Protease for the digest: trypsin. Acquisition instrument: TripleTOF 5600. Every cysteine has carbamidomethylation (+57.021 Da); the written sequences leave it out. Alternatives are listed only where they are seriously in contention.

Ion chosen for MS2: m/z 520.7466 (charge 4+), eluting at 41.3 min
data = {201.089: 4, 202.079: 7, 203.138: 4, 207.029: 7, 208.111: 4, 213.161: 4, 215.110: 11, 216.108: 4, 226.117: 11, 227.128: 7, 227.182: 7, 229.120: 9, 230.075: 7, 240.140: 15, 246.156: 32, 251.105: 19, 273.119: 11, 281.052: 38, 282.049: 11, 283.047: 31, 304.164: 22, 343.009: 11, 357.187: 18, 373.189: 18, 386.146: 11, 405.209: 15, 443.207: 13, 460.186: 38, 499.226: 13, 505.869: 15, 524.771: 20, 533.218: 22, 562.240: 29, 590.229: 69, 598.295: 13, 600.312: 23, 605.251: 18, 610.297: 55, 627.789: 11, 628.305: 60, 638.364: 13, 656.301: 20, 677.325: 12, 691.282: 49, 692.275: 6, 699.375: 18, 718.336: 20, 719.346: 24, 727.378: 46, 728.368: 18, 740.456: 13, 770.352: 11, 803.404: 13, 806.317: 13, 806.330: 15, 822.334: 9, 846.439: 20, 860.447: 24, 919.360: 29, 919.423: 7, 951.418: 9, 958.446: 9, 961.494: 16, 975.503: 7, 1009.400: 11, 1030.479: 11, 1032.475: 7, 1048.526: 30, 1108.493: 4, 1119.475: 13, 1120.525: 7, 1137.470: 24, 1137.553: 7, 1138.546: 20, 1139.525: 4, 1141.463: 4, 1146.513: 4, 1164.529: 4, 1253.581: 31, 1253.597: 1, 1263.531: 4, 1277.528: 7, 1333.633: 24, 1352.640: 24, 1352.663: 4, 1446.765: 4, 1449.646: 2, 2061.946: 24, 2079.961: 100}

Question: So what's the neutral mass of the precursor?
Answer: 2078.957 Da [(m/z − 1.00728) × 4].

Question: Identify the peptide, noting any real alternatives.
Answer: (ac)-ASSHHQNDLSTGFHPQFK
ID confidence: almost certain
Alternative assignments: none

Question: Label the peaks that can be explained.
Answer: 201.089 b2 | 405.209 y3-NH3 | 460.186 b8++ | 524.771 y9++ | 562.240 b5 | 598.295 y15+++ | 656.301 y17+++ | 860.447 y7 | 919.360 b8 | 958.446 b17-H2O++ | 961.494 y8 | 1032.475 b9 | 1048.526 y9 | 1119.475 b10 | 1277.528 b12 | 2079.961 parent

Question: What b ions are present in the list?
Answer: b2, b5, b8, b9, b10 and b12.

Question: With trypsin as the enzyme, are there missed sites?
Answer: No missed cleavages.